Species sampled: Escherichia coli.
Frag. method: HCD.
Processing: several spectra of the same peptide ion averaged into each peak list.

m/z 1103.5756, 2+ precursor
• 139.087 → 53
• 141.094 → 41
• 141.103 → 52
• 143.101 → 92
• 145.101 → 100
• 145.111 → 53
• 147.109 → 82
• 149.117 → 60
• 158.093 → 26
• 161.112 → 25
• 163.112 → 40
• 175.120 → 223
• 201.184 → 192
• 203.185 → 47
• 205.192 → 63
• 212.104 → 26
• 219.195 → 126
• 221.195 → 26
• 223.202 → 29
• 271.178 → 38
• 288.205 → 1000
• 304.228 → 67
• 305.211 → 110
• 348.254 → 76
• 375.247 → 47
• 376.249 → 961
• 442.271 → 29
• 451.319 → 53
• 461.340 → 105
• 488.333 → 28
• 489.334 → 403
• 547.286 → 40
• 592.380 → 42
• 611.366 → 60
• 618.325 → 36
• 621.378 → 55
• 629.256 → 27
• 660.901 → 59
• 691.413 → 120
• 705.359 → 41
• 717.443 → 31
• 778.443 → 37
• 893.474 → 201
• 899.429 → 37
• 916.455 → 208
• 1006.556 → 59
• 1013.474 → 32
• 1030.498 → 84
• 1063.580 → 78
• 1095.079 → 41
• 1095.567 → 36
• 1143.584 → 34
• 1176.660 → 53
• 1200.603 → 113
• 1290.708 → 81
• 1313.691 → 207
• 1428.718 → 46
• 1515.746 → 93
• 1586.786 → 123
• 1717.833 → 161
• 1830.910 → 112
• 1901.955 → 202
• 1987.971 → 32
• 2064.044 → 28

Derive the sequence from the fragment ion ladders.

The precursor's neutral mass is 2205.137 Da, given m/z 1103.5756 and charge 2+.

y series from the C-terminal end, starting value H2O + H+ (19.018):
y1 175.120: +156.102 = R
y2 288.205: +113.085 = L/I
y(n) 547.286: +259.081 = a gap that may be M + Q (this step gives no order)
y(n) 618.325: +71.039 = A
y(n) 705.359: +87.034 = S
y(n) 916.455: +211.096 = a gap that may be N + P (this step gives no order)
y(n) 1030.498: +114.043 = N
y(n) 1143.584: +113.086 = L/I
y(n) 1200.603: +57.019 = G
y(n) 1313.691: +113.088 = L/I
y(n) 1428.718: +115.027 = D
y(n) 1515.746: +87.028 = S
y(n) 1586.786: +71.040 = A
y(n) 1717.833: +131.047 = M
y(n) 1830.910: +113.077 = L/I
Going from the last y ion to the whole peptide (MH+): 375.23 = A with the terminal +304.21

b ladder as read from the N-terminus, with a proton (1.007) as the base:
b1 376.249: +375.242 = A with the terminal +304.21
b2 489.334: +113.085 = L/I
b4 691.413: +202.079 = a gap that may be A + M, or C + V, or T + T (this step gives no order)
b5 778.443: +87.030 = S
b6 893.474: +115.031 = D
b7 1006.556: +113.082 = L/I
b8 1063.580: +57.024 = G
b9 1176.660: +113.080 = L/I
b10 1290.708: +114.048 = N

Result: (itraq8)-ALMASDLGLN[211.096 Da]SA[259.081 Da]LR, incomplete where a mass is shown. Mass does not tell L from I, so L stands for either.

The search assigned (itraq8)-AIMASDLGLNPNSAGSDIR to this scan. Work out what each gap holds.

- PN: calculated 211.096, observed 211.096
- GSD: calculated 259.080, observed 259.081
The whole peptide comes to 2205.137 Da, against 2205.137 measured.

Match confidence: confident, 99%
Marked peaks: y1 = 175.12 | y2 = 288.21 | y5 = 547.29 | y6 = 618.33 | y7 = 705.36 | y9 = 916.46 | y10 = 1030.50 | y11 = 1143.58 | y12 = 1200.60 | y13 = 1313.69 | y14 = 1428.72 | y15 = 1515.75 | y16 = 1586.79 | y17 = 1717.83 | y18 = 1830.91 | b1 = 376.25 | b2 = 489.33 | b4 = 691.41 | b5 = 778.44 | b6 = 893.47 | b7 = 1006.56 | b8 = 1063.58 | b9 = 1176.66 | b10 = 1290.71 | y1-NH3 = 158.09 | y2-NH3 = 271.18 | y9-NH3 = 899.43 | y10-NH3 = 1013.47 | a1 = 348.25 | a2 = 461.34 | a3 = 592.38 | p-NH3++ = 1095.08 | int NP = 212.10 | tag ion = 305.21 | p-NH3++ isotope = 1095.57